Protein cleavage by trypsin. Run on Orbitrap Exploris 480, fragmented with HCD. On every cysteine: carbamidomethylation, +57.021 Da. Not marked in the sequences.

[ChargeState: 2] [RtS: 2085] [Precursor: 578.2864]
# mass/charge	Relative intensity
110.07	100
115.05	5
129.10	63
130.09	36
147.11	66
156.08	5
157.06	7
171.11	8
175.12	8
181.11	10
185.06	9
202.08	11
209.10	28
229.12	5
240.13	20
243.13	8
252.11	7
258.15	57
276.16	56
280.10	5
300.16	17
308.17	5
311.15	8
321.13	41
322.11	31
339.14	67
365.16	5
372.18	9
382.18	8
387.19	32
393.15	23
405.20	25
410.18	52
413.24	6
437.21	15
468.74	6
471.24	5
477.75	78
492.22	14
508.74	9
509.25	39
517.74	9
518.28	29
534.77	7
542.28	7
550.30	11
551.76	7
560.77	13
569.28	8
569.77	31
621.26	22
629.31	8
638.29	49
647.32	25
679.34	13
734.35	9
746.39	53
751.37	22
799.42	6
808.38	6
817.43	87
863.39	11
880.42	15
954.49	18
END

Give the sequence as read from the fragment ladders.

Precursor m/z 578.2864 at 2+ works out to 1154.558 Da neutral mass.

The y ladder begins at 19.018 (water plus a proton) and is read from the C-terminus:
y1 147.11: +128.09 = K
y2 276.16: +129.05 = E
y3 405.20: +129.04 = E
y4 518.28: +113.08 = L/I
y5 647.32: +129.04 = E
y6 746.39: +99.07 = V
y7 817.43: +71.04 = A
y8 954.49: +137.06 = H
From the last y ion to the whole peptide (MH+): 201.08 = a gap, perhaps N + S

b series read N-terminus first; origin at a proton (1.007):
b2 202.08: +201.07 = a gap, perhaps N + S
b3 339.14: +137.06 = H
b4 410.18: +71.04 = A
b5 509.25: +99.07 = V
b6 638.29: +129.04 = E
b7 751.37: +113.08 = L/I
b8 880.42: +129.05 = E
Last b ion to MH+ minus water: 257.13 = a gap, perhaps A + W, or E + K, or R + T

Sequence with mass gaps: [201.07]HAVELEEK. Read L as L or I.

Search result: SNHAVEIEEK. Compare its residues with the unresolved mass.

SN accounts for the 201.07 gap (calc. 201.075).
Total: 1154.557 Da calculated, 1154.558 Da from the precursor.

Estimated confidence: 99%
Interpreted peaks:
  110.07 Imm-H
  817.43 y7
  477.75 y8^2
  339.14 b3
  147.11 y1
  129.10 y1-18
  258.15 y2-18
  276.16 y2
  746.39 y6
  410.18 b4
  638.29 b6
  321.13 b3-18
  509.25 b5
  130.09 y1-17
  387.19 y3-18
  322.11 b3-17
  569.77 parent-17^2
  518.28 y4
  209.10 internal HA
  647.32 y5
  405.20 y3
  393.15 b4-17
  751.37 b7
  621.26 b6-17
  954.49 y8
  300.16 internal AVE
  437.21 internal HAVE
  880.42 b8
  492.22 b5-17
  863.39 b8-17
  202.08 b2
  181.11 internal HA-28
  734.35 b7-17
  185.06 b2-17
  372.18 internal EIE
  243.13 internal EI
  171.11 internal AV
  629.31 y5-18
  382.18 a4
  569.28 parent-18^2
  311.15 a3
  534.77 y9^2
  252.11 internal NH
  413.24 internal AVEI
  468.74 y8-18^2
  799.42 y7-18
  229.12 internal VE
  308.17 internal HAV
  471.24 internal VEIE